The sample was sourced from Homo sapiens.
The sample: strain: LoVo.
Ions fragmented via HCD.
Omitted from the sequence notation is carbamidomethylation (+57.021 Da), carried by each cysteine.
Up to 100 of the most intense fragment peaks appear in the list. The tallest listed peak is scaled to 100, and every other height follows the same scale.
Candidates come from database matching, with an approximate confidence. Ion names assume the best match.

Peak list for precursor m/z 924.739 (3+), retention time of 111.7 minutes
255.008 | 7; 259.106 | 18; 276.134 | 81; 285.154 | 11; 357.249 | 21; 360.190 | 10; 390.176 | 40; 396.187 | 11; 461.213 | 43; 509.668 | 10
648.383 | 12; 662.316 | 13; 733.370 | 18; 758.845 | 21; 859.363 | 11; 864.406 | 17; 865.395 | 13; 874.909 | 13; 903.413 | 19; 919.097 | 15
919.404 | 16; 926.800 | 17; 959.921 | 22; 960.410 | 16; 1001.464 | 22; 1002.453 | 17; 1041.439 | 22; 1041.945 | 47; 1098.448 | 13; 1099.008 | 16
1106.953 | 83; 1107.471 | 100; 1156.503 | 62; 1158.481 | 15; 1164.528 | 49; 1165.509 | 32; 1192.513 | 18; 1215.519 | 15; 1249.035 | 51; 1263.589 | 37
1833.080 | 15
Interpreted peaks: 733.370 -> y6; 864.406 -> y7; 1001.464 -> y8; 1164.528 -> y9; 1263.589 -> y10; 859.363 -> y14(2+); 959.921 -> y16(2+); 1041.439 -> y17(2+); 1106.953 -> y18(2+); 1156.503 -> y19(2+); 1249.035 -> y21(2+); 276.134 -> b2; 390.176 -> b3; 461.213 -> b4; 1098.448 -> y18-NH3(2+); 259.106 -> b2-NH3; 285.154 -> int. NAV; 1041.945 -> y17(2+) isotope
Proposed sequence: FQNAVMYNSSDHDVYHMAVEMQR - 0.99
Elemental formula: C118H174N34O38S3 | Calculated monoisotopic mass: 2771.1890 Da | Intensity explained: 59% | From protein: Bromodomain-containing protein 8 (BRD8, Q9H0E9) | Residues: 780-802 | Organism: Homo sapiens | Stretches of unproven order: F1-Q2, N8-S9, S10-D13, A18-R23